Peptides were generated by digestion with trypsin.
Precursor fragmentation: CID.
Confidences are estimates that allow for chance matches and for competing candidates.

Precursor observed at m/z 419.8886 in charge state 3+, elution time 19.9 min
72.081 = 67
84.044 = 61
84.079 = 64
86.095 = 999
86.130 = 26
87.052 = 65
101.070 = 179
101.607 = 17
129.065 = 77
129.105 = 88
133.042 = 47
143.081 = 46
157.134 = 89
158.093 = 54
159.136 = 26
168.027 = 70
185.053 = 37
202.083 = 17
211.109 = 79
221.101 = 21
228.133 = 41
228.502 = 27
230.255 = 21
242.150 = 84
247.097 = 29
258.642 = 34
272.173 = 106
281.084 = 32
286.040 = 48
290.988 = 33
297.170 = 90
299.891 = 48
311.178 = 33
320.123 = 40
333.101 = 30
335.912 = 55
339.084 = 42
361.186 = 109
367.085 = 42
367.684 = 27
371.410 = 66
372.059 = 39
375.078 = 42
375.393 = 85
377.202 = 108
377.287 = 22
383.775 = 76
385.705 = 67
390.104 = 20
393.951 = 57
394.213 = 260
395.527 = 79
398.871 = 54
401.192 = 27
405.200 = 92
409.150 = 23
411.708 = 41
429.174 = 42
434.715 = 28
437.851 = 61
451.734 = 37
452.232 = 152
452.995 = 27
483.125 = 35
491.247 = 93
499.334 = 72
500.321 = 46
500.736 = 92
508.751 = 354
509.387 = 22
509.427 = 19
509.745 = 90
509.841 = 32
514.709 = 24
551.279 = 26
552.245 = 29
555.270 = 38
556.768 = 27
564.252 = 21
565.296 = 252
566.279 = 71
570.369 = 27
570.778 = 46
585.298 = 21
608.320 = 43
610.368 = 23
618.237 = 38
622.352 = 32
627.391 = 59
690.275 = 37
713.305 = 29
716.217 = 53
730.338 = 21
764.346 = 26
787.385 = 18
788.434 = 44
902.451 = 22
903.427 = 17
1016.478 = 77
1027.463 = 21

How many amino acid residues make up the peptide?
12 residues.

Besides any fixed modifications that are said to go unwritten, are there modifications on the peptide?
Yes, the peptide carries carbamidomethylation on C6.

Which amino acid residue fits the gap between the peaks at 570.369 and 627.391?
The distance between the peaks is 57.022, which fits the residue mass of glycine (G), 57.021.

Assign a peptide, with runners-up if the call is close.
GAINDC[+57.0215]GAVKPR (0.90)

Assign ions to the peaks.
| m/z | ion |
|---|---|
| 72.081 | V immonium |
| 86.095 | L/I immonium |
| 101.070 | a2 |
| 129.065 | b2 |
| 133.042 | C(cam) immonium |
| 158.093 | y1-NH3 |
| 228.133 | int. IN |
| 242.150 | b3 |
| 272.173 | y2 |
| 385.705 | y7-NH3^2 |
| 390.104 | int. NDC[+57.0215] |
| 394.213 | y7^2 |
| 451.734 | y8^2 |
| 499.334 | y4 |
| 508.751 | y9^2 |
| 565.296 | y10^2 |
| 570.369 | y5 |
| 610.368 | y6-NH3 |
| 627.391 | y6 |
| 902.451 | y8 |
| 1016.478 | y9 |

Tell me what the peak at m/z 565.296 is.
You are looking at y10^2 at m/z 565.296, which corresponds to the last 10 residues (INDCGAVKPR), charge 2+.

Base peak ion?
m/z 86.095 is L/I immonium: the immonium ion of leucine or isoleucine.